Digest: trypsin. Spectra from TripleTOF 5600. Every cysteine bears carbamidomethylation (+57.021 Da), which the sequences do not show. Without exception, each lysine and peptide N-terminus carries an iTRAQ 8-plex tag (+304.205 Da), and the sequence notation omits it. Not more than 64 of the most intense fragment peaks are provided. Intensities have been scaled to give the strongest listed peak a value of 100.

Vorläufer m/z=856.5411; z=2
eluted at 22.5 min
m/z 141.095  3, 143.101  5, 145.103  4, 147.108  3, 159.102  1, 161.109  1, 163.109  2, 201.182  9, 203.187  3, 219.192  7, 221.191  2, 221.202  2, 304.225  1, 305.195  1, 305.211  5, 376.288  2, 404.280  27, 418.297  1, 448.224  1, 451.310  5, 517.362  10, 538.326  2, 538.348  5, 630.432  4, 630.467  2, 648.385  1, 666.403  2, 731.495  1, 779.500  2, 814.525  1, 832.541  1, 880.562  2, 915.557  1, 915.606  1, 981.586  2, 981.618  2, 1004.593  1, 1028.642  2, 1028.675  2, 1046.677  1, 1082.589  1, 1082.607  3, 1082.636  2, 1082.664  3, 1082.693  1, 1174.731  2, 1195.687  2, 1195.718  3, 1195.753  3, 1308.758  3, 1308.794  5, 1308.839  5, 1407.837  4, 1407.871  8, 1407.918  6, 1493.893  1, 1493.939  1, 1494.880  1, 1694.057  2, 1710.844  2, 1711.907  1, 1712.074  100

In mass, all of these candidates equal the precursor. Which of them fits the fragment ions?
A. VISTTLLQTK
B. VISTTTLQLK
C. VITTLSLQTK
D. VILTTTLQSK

Option D. Match counts for b and y ions: 5 for A, 5 for B, 6 for C and 14 for D.

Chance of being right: 99%
Labelled peaks:
| m/z | ion |
|---|---|
| 305.211 | cleaved tag |
| 376.288 | a1 |
| 404.280 | b1 |
| 451.310 | y1 |
| 517.362 | b2 |
| 538.348 | y2 |
| 666.403 | y3 |
| 731.495 | b4 |
| 779.500 | y4 |
| 814.525 | b5-H2O |
| 832.541 | b5 |
| 981.586 | y6 |
| 1028.675 | b7-H2O |
| 1046.677 | b7 |
| 1082.636 | y7 |
| 1174.731 | b8 |
| 1195.718 | y8 |
| 1308.794 | y9 |
| 1712.074 | p |